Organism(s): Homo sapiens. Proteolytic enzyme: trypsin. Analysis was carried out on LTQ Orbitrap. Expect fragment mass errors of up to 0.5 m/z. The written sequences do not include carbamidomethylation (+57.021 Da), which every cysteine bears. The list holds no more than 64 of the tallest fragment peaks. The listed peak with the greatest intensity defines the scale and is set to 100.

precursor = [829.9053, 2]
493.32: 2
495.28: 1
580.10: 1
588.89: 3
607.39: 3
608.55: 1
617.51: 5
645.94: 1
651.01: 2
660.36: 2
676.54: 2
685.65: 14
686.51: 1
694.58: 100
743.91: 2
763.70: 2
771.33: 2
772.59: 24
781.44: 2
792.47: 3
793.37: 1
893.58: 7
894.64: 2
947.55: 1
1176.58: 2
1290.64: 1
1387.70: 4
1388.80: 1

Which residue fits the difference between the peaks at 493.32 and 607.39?
That is a gap of 114.07, so it matches asparagine (N) (residue mass 114.04).

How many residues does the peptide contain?
Number of residues: 18.

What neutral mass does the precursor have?
Mass (neutral) 1657.796 Da, computed as (m/z − 1.00728) × 2.

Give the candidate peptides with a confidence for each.
DGVPGGPGETGKNGGFGR 0.99

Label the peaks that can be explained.
493.32 y5, 607.39 y6, 792.47 y8, 893.58 y9, 1176.58 y12, 588.89 y12^2+, 617.51 y13^2+, 1387.70 y15, 694.58 y15^2+, 743.91 y16^2+, 772.59 y17^2+, 685.65 y15-H2O^2+, 608.55 y6 13C, 793.37 y8 13C, 894.64 y9 13C, 1388.80 y15 13C

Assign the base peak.
Peak at m/z 694.58, assigned y15^2+: the last 15 residues (PGGPGETGKNGGFGR), charge 2+.